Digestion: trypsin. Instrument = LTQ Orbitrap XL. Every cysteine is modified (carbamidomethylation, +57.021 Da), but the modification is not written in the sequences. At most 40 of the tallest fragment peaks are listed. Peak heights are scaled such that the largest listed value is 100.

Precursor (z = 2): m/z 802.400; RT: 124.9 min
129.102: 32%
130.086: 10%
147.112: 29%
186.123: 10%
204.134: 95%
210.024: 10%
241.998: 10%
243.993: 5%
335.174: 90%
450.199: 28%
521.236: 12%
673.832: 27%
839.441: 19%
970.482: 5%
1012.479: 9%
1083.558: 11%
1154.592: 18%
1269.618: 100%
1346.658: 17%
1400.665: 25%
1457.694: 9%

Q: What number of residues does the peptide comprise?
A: Peptide length = 15 residues.

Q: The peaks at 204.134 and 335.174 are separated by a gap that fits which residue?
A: A gap of 131.040 fits methionine (M), residue mass 131.040.

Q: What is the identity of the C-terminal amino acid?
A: Lysine, i.e. K.

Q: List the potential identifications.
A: GSIPVRNDMLADMGK
P(correct): 0.99

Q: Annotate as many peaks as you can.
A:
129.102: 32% y1-H2O
130.086: 10% y1-NH3
147.112: 29% y1
186.123: 10% y2-H2O
204.134: 95% y2
210.024: 10% ?
241.998: 10% ?
243.993: 5% ?
335.174: 90% y3
450.199: 28% y4
521.236: 12% y5
673.832: 27% y12²⁺
839.441: 19% b8
970.482: 5% b9
1012.479: 9% ?
1083.558: 11% b10
1154.592: 18% b11
1269.618: 100% b12
1346.658: 17% y12
1400.665: 25% b13
1457.694: 9% b14

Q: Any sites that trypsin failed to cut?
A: 1 left uncut: after R6.

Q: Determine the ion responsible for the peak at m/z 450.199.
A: mz=450.199; ion=y4; description=the last 4 residues (DMGK), charge 1+

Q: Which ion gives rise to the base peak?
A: You are looking at b12 at m/z 1269.618, which corresponds to the first 12 residues (GSIPVRNDMLAD), charge 1+.

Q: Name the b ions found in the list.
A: b8, b9, b10, b11, b12, b13 and b14.